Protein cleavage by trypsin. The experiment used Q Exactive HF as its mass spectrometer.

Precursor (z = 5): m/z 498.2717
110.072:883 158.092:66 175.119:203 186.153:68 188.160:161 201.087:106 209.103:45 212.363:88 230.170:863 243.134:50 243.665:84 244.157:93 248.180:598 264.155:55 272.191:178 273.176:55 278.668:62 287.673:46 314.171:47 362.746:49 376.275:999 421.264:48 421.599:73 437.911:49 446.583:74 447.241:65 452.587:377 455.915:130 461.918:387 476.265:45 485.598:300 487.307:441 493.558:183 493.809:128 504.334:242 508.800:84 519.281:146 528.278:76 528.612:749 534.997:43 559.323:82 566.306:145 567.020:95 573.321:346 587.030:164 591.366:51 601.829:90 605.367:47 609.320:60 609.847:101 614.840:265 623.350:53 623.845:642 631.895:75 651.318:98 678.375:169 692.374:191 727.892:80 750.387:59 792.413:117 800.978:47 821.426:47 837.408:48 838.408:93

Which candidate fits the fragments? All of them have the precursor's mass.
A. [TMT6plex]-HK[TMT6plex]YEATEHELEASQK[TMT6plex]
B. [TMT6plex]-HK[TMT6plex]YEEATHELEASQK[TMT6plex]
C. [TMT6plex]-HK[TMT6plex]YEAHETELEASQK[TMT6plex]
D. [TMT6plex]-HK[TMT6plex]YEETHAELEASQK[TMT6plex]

D, [TMT6plex]-HK[TMT6plex]YEETHAELEASQK[TMT6plex].

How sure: 0.99
Ions assigned: 110.072 imm(H), 201.087 int AE, 209.103 int HA, 230.170 intact tag, 243.134 int EL, 244.157 y2-NH3++, 287.673 y3-NH3++, 314.171 int AEL, 362.746 b2++, 376.275 y1, 461.918 b7+++, 485.598 b8+++, 487.307 y2-NH3, 504.334 y2, 508.800 b4++, 528.612 b9+++, 566.306 b10+++, 573.321 b5++, 591.366 y3, 609.320 b11+++, 614.840 b6-H2O++, 623.845 b6++, 692.374 b7++, 727.892 b8++, 792.413 b9++